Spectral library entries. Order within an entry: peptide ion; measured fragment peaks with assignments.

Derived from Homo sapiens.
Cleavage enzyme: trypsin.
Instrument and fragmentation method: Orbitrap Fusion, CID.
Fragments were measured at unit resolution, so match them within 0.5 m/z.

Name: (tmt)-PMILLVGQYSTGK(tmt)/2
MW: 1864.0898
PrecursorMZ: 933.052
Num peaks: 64
458.11 21 b2
534.23 28 y3
571.34 47 b3
684.38 49 b4
685.42 32
784.34 32 y5
797.51 79 b5
798.60 46 b5 13C
808.44 23
833.93 20
835.17 20
841.51 20
852.39 38
854.87 23
859.45 36
862.34 18
868.33 20
883.02 30
884.63 37
887.90 44
891.48 24
894.62 31
895.49 35
896.51 77 b6
897.57 80
900.71 25
901.72 43
903.78 22
905.06 36
906.03 28
907.01 42
908.36 36
909.45 42
910.92 35
911.72 28
912.39 42 y6
913.41 50
914.47 27
915.43 90
917.41 96
918.58 24
920.09 35
921.92 28
954.15 24
969.59 100 y7
970.72 83
975.07 23
997.94 19
1005.55 20
1006.64 18
1018.65 20
1023.19 23
1033.20 22
1068.65 51 y8
1069.65 36 y8 13C
1081.88 18 b8
1082.83 21
1098.46 19
1132.83 21
1181.67 26 y9
1182.58 44
1245.98 24
1294.94 23 y10
1708.15 23
Confidence: 0.99

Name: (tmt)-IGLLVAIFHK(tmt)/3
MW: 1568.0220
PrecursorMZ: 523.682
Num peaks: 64
230.25 7
248.18 15
249.08 3
257.32 24 y2^2 or b3^2
285.16 3
313.27 4
317.20 5
330.68 24 y3^2
331.57 3
363.40 16 b5^2
375.20 3
376.26 34 y1
377.22 6 y1 13C
387.30 11 y4^2
398.66 39 b6^2
411.32 4
422.72 8
431.18 8
441.49 3
447.17 3
455.21 6
461.00 5
465.38 3
468.42 3
472.19 5
473.49 3
476.24 3
482.28 4
485.19 3
487.20 3
491.38 23
492.78 13
495.73 5
497.04 100
498.89 2
505.39 13
506.28 6
507.13 3
507.93 6
508.82 3
511.80 10
513.23 58 y2 or b3
514.76 25
517.80 20 prec-H2O^3
544.31 6
561.74 3
579.83 8
583.24 4
583.92 3
585.62 6 y8^2
597.32 17 b9^2
606.55 5
626.60 18 b4
660.36 33 y3
661.31 5 y3 13C
706.15 7
707.23 5
725.45 14 b5
738.61 4
773.52 4 y4
796.73 44 b6
909.66 18 b7
910.70 5 b7 13C
1056.72 9 y7 or b8
Confidence: 0.99

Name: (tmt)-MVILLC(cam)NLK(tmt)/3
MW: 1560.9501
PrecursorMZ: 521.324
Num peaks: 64
230.25 3
248.43 3
275.21 4
281.16 2
283.17 3
295.20 3
302.33 4
323.99 2
343.80 6 b4^2
373.83 23
375.34 4
376.34 66 y1
377.38 6 y1 13C
382.28 19 y4^2
388.15 4
392.68 2
400.39 42 b5^2
408.80 8
418.52 2
430.49 14
432.30 2 a2
434.82 6
438.97 14 y5^2
478.25 2
480.40 21 b6^2
485.19 5
486.76 2
489.34 16 y2
490.65 2
491.93 11
495.70 3
500.95 3
503.24 9
504.39 11
505.29 5
506.24 3
507.05 3
509.78 11
512.39 5
515.47 4
537.42 12 b7^2
569.43 4
571.36 2
573.31 7 b3
579.88 7
586.35 12 y3-NH3
588.29 3
589.39 2
593.16 3
594.00 100 b8^2
603.45 20 y3
618.14 2
650.98 2
654.05 2
660.46 3
686.37 31 b4
687.53 5 b4 13C
703.73 3
746.54 15
763.38 8 y4
799.50 28 b5
800.53 6 b5 13C
959.54 2 b6
1073.73 3
Confidence: 0.99

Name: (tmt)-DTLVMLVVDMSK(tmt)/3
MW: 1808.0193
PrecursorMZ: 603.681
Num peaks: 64
314.18 4
375.11 2
376.28 52 y1
377.27 4 y1 13C
379.19 3
395.35 3
404.69 3 y5^2
422.37 6
427.16 3
445.20 3
451.80 21 b6^2
463.29 34 y2
464.48 2 y2 13C
469.12 3
478.08 2
492.88 4
501.34 70 b7^2
527.52 2
535.78 2
549.70 2
550.86 54 b8^2
552.08 2
558.09 5
575.40 4
576.43 3
578.92 2
584.41 3
585.39 5
586.23 4
587.59 4
588.60 2
591.68 18
592.79 3
594.25 11 y3
595.22 3 y3 13C
608.70 4
633.23 14
646.15 2
646.78 3
658.28 3 b4
660.05 2
671.40 16
673.94 37 b10^2
676.05 3
691.29 5 y4-H2O
703.38 13
706.24 2
709.09 22
710.31 3
714.15 2
716.43 4
717.51 100 b11^2
718.98 3
737.91 2
738.63 2
789.39 5 b5
790.50 5
803.23 4
808.44 7 y5
809.45 2 y5 13C
842.52 2
902.73 12
1001.66 4 b7
1215.77 2
Confidence: 0.99